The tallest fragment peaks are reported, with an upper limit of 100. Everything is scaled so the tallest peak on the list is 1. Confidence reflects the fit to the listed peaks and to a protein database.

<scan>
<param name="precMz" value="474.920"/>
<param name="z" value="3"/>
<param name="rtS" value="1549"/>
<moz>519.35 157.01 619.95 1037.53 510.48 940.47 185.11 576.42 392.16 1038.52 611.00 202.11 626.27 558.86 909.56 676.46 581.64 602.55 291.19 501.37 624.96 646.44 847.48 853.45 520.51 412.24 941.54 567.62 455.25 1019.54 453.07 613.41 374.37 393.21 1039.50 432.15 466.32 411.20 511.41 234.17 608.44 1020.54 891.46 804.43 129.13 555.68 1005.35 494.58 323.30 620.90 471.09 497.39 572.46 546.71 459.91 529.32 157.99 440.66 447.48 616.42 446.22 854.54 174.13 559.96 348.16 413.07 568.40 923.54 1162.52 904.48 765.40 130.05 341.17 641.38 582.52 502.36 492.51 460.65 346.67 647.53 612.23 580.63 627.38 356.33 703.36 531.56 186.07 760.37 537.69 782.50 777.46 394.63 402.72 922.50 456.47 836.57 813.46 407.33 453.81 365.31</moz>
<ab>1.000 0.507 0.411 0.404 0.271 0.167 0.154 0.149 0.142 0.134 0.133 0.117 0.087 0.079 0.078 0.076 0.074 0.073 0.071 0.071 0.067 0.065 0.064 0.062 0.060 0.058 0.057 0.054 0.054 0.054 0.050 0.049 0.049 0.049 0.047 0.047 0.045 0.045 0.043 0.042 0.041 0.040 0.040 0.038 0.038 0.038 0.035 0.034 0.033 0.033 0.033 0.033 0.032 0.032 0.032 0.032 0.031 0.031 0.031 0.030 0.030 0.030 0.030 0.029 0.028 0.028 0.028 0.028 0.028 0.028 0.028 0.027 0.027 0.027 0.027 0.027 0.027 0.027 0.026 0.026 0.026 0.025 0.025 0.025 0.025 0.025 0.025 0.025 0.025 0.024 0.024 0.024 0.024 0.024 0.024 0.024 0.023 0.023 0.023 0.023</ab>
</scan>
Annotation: y10++ (519.35) | a2 (157.01) | y12++ (619.95) | y10 (1037.53) | y10-H2O++ (510.48) | y9 (940.47) | b2 (185.11) | y11++ (576.42) | y4 (392.16) | y10 iso1 (1038.52) | y12-H2O++ (611.00) | y6 (626.27) | y3 (291.19) | y8 (853.45) | y9 iso1 (941.54) | y4 iso1 (393.21) | y2 (234.17) | y1-H2O (129.13) | y5 (529.32) | y8 iso1 (854.54) | b7 (641.38) | y6 iso1 (627.38) | y7 (782.50)
Proposed peptide: ALSNPSARPHTGSK
Confidence in the match: confident
Other contenders: none
Modified residues: none
Elemental formula: C59H99N21O20
Share of listed intensity explained: 58%
Bonds covered: 11 of 13

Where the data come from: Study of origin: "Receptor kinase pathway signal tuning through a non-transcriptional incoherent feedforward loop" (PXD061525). Sample: Arabidopsis thaliana. Sample details: treatment: CLE45 peptide; material: roots; dose: 20 nM; time: 3 h treatment; extract: anti-GFP immunoprecipitate, gel lane 15-250 kDa. Proteolysis: trypsin. Instrument | Orbitrap Fusion. Low-resolution MS/MS; allow 0.5 m/z on fragment masses.